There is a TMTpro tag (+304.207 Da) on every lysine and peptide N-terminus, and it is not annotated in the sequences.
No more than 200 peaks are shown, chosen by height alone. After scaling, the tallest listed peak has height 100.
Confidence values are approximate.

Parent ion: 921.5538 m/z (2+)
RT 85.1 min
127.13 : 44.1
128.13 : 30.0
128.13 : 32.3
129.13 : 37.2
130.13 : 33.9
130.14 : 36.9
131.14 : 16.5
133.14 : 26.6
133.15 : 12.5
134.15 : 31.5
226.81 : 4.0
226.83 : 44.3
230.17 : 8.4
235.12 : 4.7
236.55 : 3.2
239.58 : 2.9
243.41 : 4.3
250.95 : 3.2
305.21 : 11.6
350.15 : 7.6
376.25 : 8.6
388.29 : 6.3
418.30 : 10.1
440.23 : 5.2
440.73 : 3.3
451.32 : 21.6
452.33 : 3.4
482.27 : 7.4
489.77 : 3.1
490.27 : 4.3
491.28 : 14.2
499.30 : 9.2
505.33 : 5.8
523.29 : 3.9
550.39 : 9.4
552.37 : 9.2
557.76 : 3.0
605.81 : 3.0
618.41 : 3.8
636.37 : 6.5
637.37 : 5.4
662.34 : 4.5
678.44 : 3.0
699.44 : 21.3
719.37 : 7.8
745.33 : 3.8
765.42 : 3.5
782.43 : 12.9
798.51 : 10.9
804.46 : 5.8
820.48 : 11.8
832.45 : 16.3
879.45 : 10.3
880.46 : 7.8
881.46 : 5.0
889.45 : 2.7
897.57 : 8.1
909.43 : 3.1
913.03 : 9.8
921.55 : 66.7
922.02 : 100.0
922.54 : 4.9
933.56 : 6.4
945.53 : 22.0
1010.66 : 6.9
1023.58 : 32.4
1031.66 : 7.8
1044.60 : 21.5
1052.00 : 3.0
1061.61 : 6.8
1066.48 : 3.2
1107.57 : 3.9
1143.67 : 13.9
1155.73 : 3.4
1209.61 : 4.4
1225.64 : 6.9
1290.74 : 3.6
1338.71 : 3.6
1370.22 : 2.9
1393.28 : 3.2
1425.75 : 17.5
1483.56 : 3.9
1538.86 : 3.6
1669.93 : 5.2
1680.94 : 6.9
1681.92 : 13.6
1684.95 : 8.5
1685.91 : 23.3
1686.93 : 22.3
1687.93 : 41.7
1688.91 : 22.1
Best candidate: ADGNGLLVVFTK, very strong, 99%
Modified residues: only the fixed ones | Elemental formula: C72[13C]14H142N16[15N]4O23 | Mass error: +1.2 ppm | Share of listed intensity explained: 49% | Bond coverage: 10 of 11
Ions assigned: 921.55 (p 2+), 127.13 (tag reporter), 129.13 (tag reporter), 130.14 (tag reporter), 130.13 (tag reporter), 128.13 (tag reporter), 134.15 (tag reporter), 128.13 (tag reporter), 133.14 (tag reporter), 945.53 (b7), 451.32 (y1), 1044.60 (b8), 699.44 (y3), 131.14 (tag reporter), 832.45 (b6), 491.28 (b2), 1143.67 (b9), 133.15 (tag reporter), 305.21 (whole tag), 798.51 (y4), 552.37 (y2), 376.25 (b1), 897.57 (y5), 719.37 (b5), 1010.66 (y6), 804.46 (a6), 662.34 (b4), 1290.74 (b10), 452.33 (y1 isotope)

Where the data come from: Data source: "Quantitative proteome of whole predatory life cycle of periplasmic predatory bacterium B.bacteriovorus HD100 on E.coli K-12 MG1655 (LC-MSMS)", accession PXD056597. The specimen is from Bdellovibrio bacteriovorus HD100. Sample details: strain: HD100 and K-12 MG1655; material: cell pellet; genotype: wild type; medium: Ca/HEPES buffer. Protease used: trypsin. Instrument for these spectra: Orbitrap Fusion Lumos.